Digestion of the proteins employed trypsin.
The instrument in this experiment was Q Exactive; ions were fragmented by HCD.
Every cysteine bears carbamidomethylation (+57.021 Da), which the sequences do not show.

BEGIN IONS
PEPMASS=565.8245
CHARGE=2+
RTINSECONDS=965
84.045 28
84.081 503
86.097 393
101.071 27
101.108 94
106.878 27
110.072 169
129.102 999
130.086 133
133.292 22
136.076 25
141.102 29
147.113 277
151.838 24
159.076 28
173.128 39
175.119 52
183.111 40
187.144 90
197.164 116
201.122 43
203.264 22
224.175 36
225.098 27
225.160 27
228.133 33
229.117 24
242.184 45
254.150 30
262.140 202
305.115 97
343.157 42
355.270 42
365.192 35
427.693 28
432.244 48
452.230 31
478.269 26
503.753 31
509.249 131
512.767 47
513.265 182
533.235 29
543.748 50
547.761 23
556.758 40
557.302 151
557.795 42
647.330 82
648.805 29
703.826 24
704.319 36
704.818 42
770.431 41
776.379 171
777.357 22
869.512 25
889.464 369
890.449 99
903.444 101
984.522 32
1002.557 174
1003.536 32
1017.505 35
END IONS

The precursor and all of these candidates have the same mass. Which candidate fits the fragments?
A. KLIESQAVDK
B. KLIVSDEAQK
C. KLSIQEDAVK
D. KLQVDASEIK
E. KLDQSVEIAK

Option: A; peptide: KLIESQAVDK. Series b and y, matched ions: 12 for A, 7 for B, 6 for C, 5 for D and 5 for E.

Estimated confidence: 0.99
Ion assignments: y1 147.113, y2 262.140, y4 432.244, y6 647.330, y7 776.379, y8 889.464, y9 1002.557, b2 242.184, b3 355.270, b7 770.431, b8 869.512, b9 984.522, y1-H2O 129.102, y1-NH3 130.086, b2-H2O 224.175, b2-NH3 225.160, a1 101.108, prec-NH3++ 557.302, Imm-E-H2O 84.045, Imm-K-NH3 84.081, Imm-L/I 86.097, Imm-Q 101.071